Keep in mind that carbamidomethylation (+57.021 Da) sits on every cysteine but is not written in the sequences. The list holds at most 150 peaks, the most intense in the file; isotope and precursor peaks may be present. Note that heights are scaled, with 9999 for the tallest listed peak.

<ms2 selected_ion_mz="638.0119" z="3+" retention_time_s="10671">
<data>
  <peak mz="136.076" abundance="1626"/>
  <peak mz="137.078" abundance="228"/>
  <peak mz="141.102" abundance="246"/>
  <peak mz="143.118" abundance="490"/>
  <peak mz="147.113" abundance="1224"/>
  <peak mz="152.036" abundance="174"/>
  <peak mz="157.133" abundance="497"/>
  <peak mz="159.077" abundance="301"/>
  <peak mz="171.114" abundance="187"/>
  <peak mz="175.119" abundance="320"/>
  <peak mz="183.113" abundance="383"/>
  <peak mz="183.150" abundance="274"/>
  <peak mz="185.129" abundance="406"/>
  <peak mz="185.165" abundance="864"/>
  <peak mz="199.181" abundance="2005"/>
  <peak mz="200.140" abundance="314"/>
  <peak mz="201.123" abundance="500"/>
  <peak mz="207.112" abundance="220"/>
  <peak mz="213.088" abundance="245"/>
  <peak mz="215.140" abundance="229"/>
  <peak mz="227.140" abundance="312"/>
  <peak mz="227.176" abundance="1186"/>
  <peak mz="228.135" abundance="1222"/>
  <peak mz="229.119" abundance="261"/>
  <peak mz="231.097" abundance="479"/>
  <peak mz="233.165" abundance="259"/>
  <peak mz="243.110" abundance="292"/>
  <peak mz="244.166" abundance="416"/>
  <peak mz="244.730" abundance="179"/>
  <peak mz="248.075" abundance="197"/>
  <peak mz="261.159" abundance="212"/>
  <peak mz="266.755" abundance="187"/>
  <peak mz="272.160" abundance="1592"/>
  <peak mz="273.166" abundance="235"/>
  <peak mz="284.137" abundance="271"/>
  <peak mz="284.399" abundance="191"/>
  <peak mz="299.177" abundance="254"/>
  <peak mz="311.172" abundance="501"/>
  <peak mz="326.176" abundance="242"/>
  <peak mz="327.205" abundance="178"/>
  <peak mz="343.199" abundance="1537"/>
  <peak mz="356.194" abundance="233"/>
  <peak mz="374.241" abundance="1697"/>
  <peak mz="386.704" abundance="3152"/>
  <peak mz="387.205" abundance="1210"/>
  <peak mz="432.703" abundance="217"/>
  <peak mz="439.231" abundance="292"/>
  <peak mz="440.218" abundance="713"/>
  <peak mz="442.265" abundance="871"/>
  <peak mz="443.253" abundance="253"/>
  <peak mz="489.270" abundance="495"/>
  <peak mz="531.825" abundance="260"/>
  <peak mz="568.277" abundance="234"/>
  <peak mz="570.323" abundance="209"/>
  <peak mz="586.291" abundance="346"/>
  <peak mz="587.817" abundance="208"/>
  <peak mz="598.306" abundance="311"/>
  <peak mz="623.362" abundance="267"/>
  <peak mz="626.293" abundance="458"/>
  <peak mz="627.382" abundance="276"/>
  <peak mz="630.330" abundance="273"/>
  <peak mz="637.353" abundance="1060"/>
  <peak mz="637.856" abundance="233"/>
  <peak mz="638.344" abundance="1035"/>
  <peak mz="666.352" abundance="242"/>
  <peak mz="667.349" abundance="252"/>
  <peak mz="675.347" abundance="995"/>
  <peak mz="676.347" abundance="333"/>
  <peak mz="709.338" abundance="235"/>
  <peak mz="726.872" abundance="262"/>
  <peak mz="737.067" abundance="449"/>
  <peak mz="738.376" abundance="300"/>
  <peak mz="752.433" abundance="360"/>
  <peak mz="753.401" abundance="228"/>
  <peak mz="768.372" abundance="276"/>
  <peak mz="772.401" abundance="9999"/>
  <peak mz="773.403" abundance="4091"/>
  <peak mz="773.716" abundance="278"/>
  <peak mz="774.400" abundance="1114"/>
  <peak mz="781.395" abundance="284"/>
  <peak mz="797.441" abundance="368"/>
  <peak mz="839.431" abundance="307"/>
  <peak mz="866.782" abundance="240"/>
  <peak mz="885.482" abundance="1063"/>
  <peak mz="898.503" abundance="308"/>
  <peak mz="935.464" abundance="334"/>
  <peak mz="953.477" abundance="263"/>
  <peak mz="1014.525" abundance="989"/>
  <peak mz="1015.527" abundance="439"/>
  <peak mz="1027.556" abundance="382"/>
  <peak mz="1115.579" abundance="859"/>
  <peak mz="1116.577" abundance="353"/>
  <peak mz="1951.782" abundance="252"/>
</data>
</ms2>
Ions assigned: y1 (147.113); y4 (374.241); y5 (489.270); y6 (675.347); y7 (772.401); y7++ (386.704); y8 (885.482); y8++ (443.253); y9 (1014.525); y10 (1115.579); b2 (159.077); b3 (272.160); b4 (343.199); b5 (442.265); b6 (570.323); b9 (797.441); b10 (898.503); b11 (1027.556); y14-H2O++ (726.872); b8-H2O (666.352); b8-NH3 (667.349); a3 (244.166); int. AV-CO (143.118); int. AI-CO (157.133); int. AV (171.114); int. AI (185.129); int. VQ-CO (200.140); int. TE-H2O (213.088); int. LT (215.140); int. VQ (228.135); int. TE (231.097); int. QGG (243.110); int. AVQG (356.194); int. PWDGGL (626.293); b3 isotope (273.166); y7++ isotope (387.205); y6 isotope (676.347); y7 isotope (773.403); y7 2nd isotope (774.400); y9 isotope (1015.527); y10 isotope (1116.577)
Possible peptides:
1) SAIAVQGGLTELPWDGGLK [99%]
Mods: none; Mass error: +1.9 ppm; Matched intensity: 66%; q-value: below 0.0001; Protein match: Glycerol-3-phosphate acyltransferase 3 (Gpat3, Q8C0N2); Residues: 389-407; Species: Mus musculus; Stretches of unproven order: S1-A2, G7-L9, G16-L18

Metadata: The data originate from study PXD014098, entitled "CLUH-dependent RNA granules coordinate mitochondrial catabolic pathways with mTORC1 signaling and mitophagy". The analysed material came from Mus musculus. The study asks how the mRNA-binding protein CLUH organises mitochondrial metabolism in liver cells in response to nutrients. Label-free proteomics compared primary hepatocytes from liver-specific Cluh knockout mice and wild-type littermates, under basal glucose-rich medium and after 2 h of HBSS starvation. Proteins were subjected to digestion with trypsin. Precursors were fragmented using HCD; instrument: Q Exactive.